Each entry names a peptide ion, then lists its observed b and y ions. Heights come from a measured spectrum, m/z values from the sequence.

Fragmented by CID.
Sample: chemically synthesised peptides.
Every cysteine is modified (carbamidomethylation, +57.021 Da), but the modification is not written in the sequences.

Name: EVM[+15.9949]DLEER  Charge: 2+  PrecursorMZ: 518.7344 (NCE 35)
907.419  8 (y7)
862.350  14 (b7)
808.351  139 (y6)
733.307  21 (b6)
661.315  476 (y5)
604.265  25 (b5)
546.288  138 (y4)
491.181  46 (b4)
454.213  26 (y7++)
433.204  999 (y3)
404.679  282 (y6++)
376.154  29 (b3)
331.161  1 (y5++)
304.162  539 (y2)
229.118  29 (b2)
175.119  75 (y1)

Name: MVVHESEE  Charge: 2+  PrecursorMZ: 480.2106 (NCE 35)
828.373  162 (y7)
812.361  999 (b7)
729.305  632 (y6)
683.318  227 (b6)
630.237  91 (y5)
596.286  80 (b5)
493.178  25 (y4)
467.243  64 (b4)
414.690  8 (y7++)
406.684  212 (b7++)
365.156  8 (y6++)
364.135  28 (y3)
342.163  14 (b6++)
330.185  28 (b3)
277.103  37 (y2)
234.125  1 (b4++)
231.116  217 (b2)
148.060  204 (y1)

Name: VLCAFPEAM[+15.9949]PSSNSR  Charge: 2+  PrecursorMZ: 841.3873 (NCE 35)
1507.656  6 (b14)
1469.615  8 (y13)
1420.624  11 (b13)
1309.584  56 (y12)
1306.581  16 (b12)
1238.547  136 (y11)
1219.549  14 (b11)
1132.517  3 (b10)
1091.479  999 (y10)
1035.464  203 (b9)
994.426  21 (y9)
888.428  51 (b8)
865.383  43 (y8)
817.391  26 (b7)
794.346  84 (y7)
791.853  10 (y14++)
735.311  147 (y13++)
688.349  18 (b6)
655.296  4 (y12++)
647.311  275 (y6)
619.777  31 (y11++)
591.296  281 (b5)
550.258  4 (y5)
546.243  56 (y10++)
497.717  1 (y9++)
463.226  16 (y4)
444.228  38 (b4)
433.195  1 (y8++)
376.194  15 (y3)
373.190  28 (b3)
262.151  3 (y2)

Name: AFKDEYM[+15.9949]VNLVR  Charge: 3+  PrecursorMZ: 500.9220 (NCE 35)
1227.571  2 (b10)
1154.551  1 (y9)
1114.487  7 (b9)
1039.524  1 (y8)
1000.444  26 (b8)
910.482  2 (y7)
901.376  142 (b7)
754.341  140 (b6)
747.418  58 (y6)
715.361  66 (y11++)
663.824  43 (b11++)
641.827  999 (y10++)
614.289  143 (b10++)
600.383  575 (y5)
591.277  66 (b5)
577.779  49 (y9++)
557.747  116 (b9++)
520.266  10 (y8++)
501.314  1 (y4)
500.726  2 (b8++)
462.235  26 (b4)
455.744  120 (y7++)
451.192  559 (b7++)
387.271  218 (y3)
377.674  46 (b6++)
374.213  182 (y6++)
347.208  28 (b3)
300.695  79 (y5++)
296.142  4 (b5++)
274.187  147 (y2)
251.161  26 (y4++)
219.113  112 (b2)
194.139  1 (y3++)
175.119  74 (y1)

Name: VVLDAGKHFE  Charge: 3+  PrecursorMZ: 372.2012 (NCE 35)
916.452  1 (y8)
820.468  1 (b8)
803.368  3 (y7)
688.341  5 (y6)
683.409  1 (b7)
617.304  2 (y5)
560.283  1 (y4)
555.314  1 (b6)
508.264  158 (y9++)
498.292  1 (b5)
484.272  5 (b9++)
458.730  999 (y8++)
432.188  2 (y3)
427.255  26 (b4)
410.737  5 (b8++)
402.188  16 (y7++)
344.674  132 (y6++)
342.208  2 (b7++)
312.228  3 (b3)
309.156  2 (y5++)
295.129  13 (y2)
280.645  1 (y4++)
216.598  1 (y3++)
199.144  99 (b2)
148.060  6 (y1)

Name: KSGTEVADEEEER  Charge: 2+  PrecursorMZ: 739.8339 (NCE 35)
1350.566  666 (y12)
1304.549  131 (b12)
1263.534  443 (y11)
1206.512  96 (y10)
1175.506  327 (b11)
1105.464  204 (y9)
1046.464  125 (b10)
976.422  617 (y8)
917.421  107 (b9)
877.353  999 (y7)
806.316  455 (y6)
788.378  582 (b8)
691.289  888 (y5)
675.786  46 (y12++)
673.352  306 (b7)
632.270  5 (y11++)
602.314  240 (b6)
588.257  9 (b11++)
562.247  230 (y4)
523.735  3 (b10++)
503.246  84 (b5)
488.715  4 (y8++)
459.214  2 (b9++)
439.180  11 (y7++)
433.204  129 (y3)
403.662  7 (y6++)
394.693  8 (b8++)
374.203  19 (b4)
337.179  4 (b7++)
304.162  335 (y2)
273.156  2 (b3)
216.134  12 (b2)

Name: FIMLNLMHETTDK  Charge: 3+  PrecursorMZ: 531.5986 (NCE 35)
1331.649  1 (b11)
1129.553  1 (b9)
1088.504  1 (y9)
1000.511  1 (b8)
974.461  1 (y8)
863.452  1 (b7)
861.377  5 (y7)
732.411  3 (b6)
730.337  5 (y6)
723.841  41 (b12++)
723.360  41 (y12++)
666.818  999 (y11++)
666.328  7 (b11++)
619.327  1 (b5)
615.804  4 (b10++)
601.298  90 (y10++)
593.278  4 (y5)
565.280  2 (b9++)
544.756  23 (y9++)
505.284  10 (b4)
500.759  30 (b8++)
487.734  9 (y8++)
464.235  8 (y4)
431.192  8 (y7++)
392.200  9 (b3)
365.672  4 (y6++)
363.187  2 (y3)
297.142  1 (y5++)
262.140  7 (y2)
261.160  69 (b2)